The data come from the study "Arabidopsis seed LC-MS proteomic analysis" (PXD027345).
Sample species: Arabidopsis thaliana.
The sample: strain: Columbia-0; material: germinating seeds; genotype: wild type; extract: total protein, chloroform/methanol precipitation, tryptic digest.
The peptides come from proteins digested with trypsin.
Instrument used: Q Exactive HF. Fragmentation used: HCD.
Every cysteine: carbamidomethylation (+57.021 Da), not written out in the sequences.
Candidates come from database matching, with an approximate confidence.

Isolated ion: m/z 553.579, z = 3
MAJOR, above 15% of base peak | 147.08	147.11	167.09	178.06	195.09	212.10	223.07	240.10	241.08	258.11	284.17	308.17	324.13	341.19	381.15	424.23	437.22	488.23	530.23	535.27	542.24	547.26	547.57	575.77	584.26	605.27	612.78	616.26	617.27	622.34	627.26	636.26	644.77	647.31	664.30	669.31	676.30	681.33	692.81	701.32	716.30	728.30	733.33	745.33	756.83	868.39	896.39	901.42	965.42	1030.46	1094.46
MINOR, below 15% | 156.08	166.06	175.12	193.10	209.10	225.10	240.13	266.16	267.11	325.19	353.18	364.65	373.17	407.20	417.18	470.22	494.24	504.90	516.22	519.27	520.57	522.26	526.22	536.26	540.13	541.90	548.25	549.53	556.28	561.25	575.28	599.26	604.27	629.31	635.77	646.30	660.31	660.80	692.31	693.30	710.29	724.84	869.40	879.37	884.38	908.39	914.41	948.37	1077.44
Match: EQLGHEGYQEM[Oxidation]GHK
Reliability: 99%
Chemical formula: C69H103N21O25S; Monoisotopic mass: 1657.7155 Da; Intensity explained: 69%; Cleavages seen: 12 of 13; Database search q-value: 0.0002; Neutral mass: 1657.715 Da
Fragment annotation: b2-18 240.10, internal-GH 195.09, b7-18 733.33, y11^2 644.77, y5 617.27, y12^2 701.32, b8-18 896.39, y8 965.42, y10^2 616.26, y12-64^2 669.31, y11-64^2 612.78, b2 258.11, y1 147.11, internal-GHE 324.13, internal-LGH 308.17, y9 1094.46, y4 488.23, y6-17 728.30, internal-GH-28 167.09, y6 745.33, y9-64 1030.46, y8-64 901.42, y10-64^2 584.26, b5-18 547.26, b6-18 676.30, y3 341.19, p-18^3 547.57, internal-GHEG 381.15, y12-17^2 692.81, y11-17^2 636.26, y6-64 681.33, y13-17^2 756.83, y2 284.17, b2-17 241.08, internal-LGHE 437.22, y4-64 424.23, y5-18 599.26, b5-17 548.25, y12-18^2 692.31, internal-HE 267.11, y2-18 266.16, b3-18 353.18, y4-18 470.22, y11-18^2 635.77, y7 908.39, b8 914.41, y9-17 1077.44, y6-17^2 364.65, y8-17 948.37, y6^2 373.17